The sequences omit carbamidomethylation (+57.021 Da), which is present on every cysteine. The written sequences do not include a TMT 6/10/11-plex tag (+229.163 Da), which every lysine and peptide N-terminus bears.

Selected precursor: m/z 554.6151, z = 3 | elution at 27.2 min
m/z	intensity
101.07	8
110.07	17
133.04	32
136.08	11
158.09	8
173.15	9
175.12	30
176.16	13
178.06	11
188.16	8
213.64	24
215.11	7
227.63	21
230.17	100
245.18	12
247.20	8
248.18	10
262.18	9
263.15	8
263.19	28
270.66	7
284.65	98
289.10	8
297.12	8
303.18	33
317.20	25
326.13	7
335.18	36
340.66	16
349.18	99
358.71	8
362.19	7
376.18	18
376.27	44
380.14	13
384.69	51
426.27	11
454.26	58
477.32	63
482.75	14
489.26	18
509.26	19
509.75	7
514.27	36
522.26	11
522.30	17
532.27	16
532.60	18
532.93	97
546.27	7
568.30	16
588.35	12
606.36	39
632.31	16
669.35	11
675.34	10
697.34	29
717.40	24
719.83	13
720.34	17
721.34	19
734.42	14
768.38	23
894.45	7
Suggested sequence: SHNEACQETK 99%
Modified residues: only the fixed ones
Chemical formula: C62[13C]8H114N18[15N]2O24S
Monoisotopic mass: 1660.8245 Da
Error: -0.6 ppm
Bond coverage: 9 of 9
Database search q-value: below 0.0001
Source protein: Inner nuclear membrane protein Man1 (Lemd3, Q9WU40)
Residues: 689-698
Order not shown by the fragments: none
Interpreted peaks: [(101.07, "immonium Q"), (110.07, "immonium H"), (133.04, "immonium C(cam)"), (227.63, "b_2++"), (230.17, "intact tag"), (284.65, "b_3++"), (289.10, "int. CQ"), (317.20, "b_1+"), (340.66, "b_4-NH3++"), (349.18, "b_4++"), (358.71, "y_4-H2O++"), (376.18, "b_5-NH3++"), (376.27, "y_1+"), (384.69, "b_5++"), (426.27, "a_2+"), (454.26, "b_2+"), (477.32, "y_2+"), (568.30, "b_3+"), (588.35, "y_3-H2O+"), (606.36, "y_3+"), (669.35, "a_4+"), (697.34, "b_4+"), (717.40, "y_4-NH3+"), (734.42, "y_4+"), (768.38, "b_5+"), (894.45, "y_5+")]

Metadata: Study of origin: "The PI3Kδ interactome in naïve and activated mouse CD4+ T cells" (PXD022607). The sample analysed here came from Mus musculus. Conditions of this sample: material: CD4+ T cell blasts; extract: streptavidin affinity purification; mixed: p110δ-AviTag vs control pull-down, unstimulated vs TCR-stimulated. The proteins had been digested by trypsin. Peptides were fragmented with HCD and the spectra were recorded on Q Exactive Plus.